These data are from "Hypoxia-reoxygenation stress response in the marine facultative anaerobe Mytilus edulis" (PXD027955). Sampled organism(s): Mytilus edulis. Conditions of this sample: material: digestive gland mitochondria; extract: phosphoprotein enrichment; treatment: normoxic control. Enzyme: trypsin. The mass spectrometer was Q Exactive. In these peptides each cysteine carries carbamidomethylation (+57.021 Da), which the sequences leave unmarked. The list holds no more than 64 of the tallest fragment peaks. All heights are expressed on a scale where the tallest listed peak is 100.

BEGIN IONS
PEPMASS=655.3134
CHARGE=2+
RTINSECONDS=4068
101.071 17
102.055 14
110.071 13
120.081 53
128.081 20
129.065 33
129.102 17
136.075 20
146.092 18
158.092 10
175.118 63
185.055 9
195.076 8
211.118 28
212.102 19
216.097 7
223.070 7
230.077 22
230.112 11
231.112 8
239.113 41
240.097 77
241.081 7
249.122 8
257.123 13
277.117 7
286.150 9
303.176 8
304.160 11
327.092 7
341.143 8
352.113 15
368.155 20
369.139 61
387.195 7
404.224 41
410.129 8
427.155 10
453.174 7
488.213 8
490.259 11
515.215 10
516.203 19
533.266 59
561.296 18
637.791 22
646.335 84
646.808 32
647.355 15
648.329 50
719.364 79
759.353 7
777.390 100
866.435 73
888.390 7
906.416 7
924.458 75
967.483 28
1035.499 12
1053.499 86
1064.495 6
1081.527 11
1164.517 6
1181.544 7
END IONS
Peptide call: QQEFMLETQR
Probability correct: 0.99
PTMs: none
Chemical formula: C55H88N16O19S
Error: -0.8 ppm
Matched intensity: 53%
Backbone bonds with an ion: 7 of 9
Observed mass: 1308.612 Da
Marked peaks: a1 (101.07), imm. E (102.06), imm. F (120.08), y1-NH3 (158.09), y1 (175.12), int. TQ-H2O (212.10), int. TQ (230.11), b2-H2O (239.11), b2-NH3 (240.10), int. EF-CO (249.12), b2 (257.12), int. EF (277.12), y2-NH3 (286.15), y2 (303.18), b3-H2O (368.16), b3-NH3 (369.14), y3-NH3 (387.20), y3 (404.22), b4-NH3 (516.20), y4 (533.27), b6-H2O (759.35), y6 (777.39), b7-H2O (888.39), y7 (924.46), y8-H2O (1035.50), y8 (1053.50)